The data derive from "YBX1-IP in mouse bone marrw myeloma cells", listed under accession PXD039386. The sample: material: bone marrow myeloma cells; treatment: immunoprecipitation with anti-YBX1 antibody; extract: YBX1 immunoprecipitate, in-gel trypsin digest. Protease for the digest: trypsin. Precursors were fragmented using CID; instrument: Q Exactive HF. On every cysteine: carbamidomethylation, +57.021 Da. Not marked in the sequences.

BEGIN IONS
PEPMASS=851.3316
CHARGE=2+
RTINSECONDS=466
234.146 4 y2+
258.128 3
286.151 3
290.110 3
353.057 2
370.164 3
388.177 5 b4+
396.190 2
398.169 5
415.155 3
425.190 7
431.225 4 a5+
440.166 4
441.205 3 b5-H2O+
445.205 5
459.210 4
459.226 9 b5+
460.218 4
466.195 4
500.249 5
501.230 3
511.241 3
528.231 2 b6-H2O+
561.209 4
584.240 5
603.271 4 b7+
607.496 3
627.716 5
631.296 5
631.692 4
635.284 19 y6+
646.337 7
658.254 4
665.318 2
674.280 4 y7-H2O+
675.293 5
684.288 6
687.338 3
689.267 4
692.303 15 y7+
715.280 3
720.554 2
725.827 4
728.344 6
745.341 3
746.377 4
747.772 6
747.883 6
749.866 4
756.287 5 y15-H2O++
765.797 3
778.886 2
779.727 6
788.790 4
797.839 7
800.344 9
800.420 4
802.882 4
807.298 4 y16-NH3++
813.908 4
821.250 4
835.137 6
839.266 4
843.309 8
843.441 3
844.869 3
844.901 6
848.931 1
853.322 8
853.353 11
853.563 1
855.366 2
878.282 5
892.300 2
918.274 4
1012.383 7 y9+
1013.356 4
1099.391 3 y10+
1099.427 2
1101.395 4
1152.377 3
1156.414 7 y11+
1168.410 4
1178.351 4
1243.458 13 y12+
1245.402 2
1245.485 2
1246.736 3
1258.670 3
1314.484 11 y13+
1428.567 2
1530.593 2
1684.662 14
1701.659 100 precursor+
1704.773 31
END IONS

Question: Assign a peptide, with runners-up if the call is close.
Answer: ATTNASGSCCGPCGSSK (99%)

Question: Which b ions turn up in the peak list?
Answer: b4, b5 and b7.

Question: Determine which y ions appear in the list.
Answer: y2, y6, y7, y9, y10, y11, y12 and y13.

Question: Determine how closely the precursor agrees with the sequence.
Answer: Theoretical m/z 851.3349; mass error -3.9 ppm.